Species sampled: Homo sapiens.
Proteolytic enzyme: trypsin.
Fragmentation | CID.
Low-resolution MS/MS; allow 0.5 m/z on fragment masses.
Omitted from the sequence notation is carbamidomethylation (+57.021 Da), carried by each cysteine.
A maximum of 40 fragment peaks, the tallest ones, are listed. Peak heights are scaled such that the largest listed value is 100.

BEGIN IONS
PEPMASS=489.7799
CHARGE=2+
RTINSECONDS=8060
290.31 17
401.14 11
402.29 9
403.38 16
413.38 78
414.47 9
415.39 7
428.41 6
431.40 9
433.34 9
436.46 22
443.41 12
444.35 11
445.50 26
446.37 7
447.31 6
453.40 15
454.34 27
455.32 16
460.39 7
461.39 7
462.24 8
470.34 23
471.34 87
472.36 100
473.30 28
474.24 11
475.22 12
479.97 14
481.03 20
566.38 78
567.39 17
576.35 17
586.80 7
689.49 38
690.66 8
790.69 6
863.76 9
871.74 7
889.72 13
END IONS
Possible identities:
1. GILEYLTVA 99%
Modifications: none
Error: +1.9 ppm
Bonds covered: 4 of 8
Source protein: Vinculin (VCL, P18206)
Residues: 140-148
Organism: Homo sapiens
Precursor neutral mass: 977.545 Da
Assigned peaks:
y3	290.31
y4	403.38
y5	566.38
b4	413.38
b5	576.35
b6	689.49
b8	889.72
b8-H2O	871.74
parent-H2O^2+	481.03
b4 isotope	414.47
y5 isotope	567.39
b6 isotope	690.66